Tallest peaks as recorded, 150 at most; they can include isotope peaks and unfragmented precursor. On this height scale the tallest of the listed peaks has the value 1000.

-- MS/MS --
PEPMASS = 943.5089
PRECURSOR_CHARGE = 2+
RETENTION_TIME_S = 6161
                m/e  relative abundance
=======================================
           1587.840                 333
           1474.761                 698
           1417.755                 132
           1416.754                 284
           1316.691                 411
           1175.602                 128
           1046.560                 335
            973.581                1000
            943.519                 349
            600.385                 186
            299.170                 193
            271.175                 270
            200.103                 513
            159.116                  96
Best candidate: GAAVLGTGGGGDPYIGALLAR
Estimated confidence: high
Not ruled out: nothing close
Modified residues: none; Chemical formula: C83H136N24O26; Monoisotopic mass: 1885.0058 Da; Error: -1.3 ppm; Intensity explained: 73%; Precursor neutral mass: 1885.003 Da; Residues the ladder does not order: G1-A3, G6-T7, G8-D12, P13-I15, G16-R21
What each peak is: 973.581 y9, 1474.761 y16, 200.103 b3, 1316.691 y14, 1587.840 y17, 271.175 a4, 299.170 b4, 600.385 y6

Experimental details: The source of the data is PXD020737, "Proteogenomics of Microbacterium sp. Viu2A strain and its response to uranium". Species of origin: Microbacterium sp. Sample conditions: strain: Viu2A. Proteolysis was carried out with trypsin. MS used: Q Exactive HF.